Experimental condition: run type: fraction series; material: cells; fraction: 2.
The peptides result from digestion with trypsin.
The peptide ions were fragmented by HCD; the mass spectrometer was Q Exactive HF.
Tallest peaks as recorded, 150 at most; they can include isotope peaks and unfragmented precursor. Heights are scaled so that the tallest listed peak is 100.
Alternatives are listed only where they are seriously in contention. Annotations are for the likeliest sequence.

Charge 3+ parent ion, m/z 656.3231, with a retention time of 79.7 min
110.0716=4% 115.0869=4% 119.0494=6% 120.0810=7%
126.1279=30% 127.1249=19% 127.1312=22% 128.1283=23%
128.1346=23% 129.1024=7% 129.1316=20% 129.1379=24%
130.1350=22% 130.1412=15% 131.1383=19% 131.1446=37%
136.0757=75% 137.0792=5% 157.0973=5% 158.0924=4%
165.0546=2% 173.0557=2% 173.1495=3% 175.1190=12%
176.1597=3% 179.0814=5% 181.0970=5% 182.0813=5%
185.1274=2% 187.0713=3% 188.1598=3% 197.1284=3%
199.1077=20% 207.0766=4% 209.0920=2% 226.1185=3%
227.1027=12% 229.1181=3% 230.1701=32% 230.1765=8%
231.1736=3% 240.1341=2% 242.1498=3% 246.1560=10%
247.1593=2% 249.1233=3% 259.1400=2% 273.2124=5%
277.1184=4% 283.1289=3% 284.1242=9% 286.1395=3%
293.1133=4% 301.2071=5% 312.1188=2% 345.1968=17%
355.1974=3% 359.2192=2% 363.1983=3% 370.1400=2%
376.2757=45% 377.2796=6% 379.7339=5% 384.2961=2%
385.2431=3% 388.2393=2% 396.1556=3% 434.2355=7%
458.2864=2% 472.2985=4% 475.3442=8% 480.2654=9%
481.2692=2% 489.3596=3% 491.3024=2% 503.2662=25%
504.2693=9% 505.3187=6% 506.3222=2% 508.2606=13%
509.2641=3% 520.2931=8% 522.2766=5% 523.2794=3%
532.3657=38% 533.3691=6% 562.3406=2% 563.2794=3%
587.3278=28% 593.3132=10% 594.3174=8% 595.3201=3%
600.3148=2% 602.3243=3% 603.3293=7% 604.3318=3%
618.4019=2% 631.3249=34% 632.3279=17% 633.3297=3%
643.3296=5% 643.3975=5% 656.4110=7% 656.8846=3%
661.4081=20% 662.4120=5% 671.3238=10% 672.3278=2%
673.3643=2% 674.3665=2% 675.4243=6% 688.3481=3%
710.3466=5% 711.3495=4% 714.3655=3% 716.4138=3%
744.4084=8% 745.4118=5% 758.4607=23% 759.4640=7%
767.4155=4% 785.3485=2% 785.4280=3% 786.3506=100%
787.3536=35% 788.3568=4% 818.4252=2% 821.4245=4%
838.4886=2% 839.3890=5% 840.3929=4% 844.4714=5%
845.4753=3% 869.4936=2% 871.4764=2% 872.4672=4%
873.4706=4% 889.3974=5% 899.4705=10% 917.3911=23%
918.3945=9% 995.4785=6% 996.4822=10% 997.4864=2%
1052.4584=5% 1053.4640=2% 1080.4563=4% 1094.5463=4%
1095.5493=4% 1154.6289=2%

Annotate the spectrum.
376.2757: y1
475.3442: y2
532.3657: y3
661.4081: y4
758.4607: y5
379.7339: y5^2
345.1968: b1
508.2606: b2
671.3238: b3
786.3506: b4
917.3911: b5
1080.4563: b6
643.3975: y4-H2O
869.4936: y6-H2O
480.2654: a2
643.3296: a3
889.3974: a5
1052.4584: a6
129.1024: int(GV-CO)
157.0973: int(GV)
187.0713: int(EG)
199.1077: int(EP-CO)
209.0920: int(EP-H2O)
227.1027: int(EP)
284.1242: int(PEG)
286.1395: int(EGV)
293.1133: int(YE)
136.0757: imm Y
230.1701: tag ion
126.1279: reporter
127.1249: reporter
127.1312: reporter
128.1283: reporter
128.1346: reporter
129.1316: reporter
129.1379: reporter
130.1350: reporter
130.1412: reporter
131.1383: reporter
131.1446: reporter
137.0792: imm Y isotope
231.1736: tag ion isotope
377.2796: y1 isotope
481.2692: a2 isotope
509.2641: b2 isotope
533.3691: y3 isotope
662.4120: y4 isotope
672.3278: b3 isotope
759.4640: y5 isotope
787.3536: b4 isotope
788.3568: b4 2nd isotope
918.3945: b5 isotope
1053.4640: a6 isotope

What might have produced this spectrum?
(+229.16)-DYYDMYEPEGVK(+229.16), 99%

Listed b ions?
b1, b2, b3, b4, b5 and b6.

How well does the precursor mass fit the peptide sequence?
That is an error of +2.0 ppm, since the calculated m/z is 656.3218.

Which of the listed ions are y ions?
y1, y2, y3, y4 and y5.

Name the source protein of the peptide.
Chloride anion exchanger (SLC26A3, P40879), residues 525 to 536.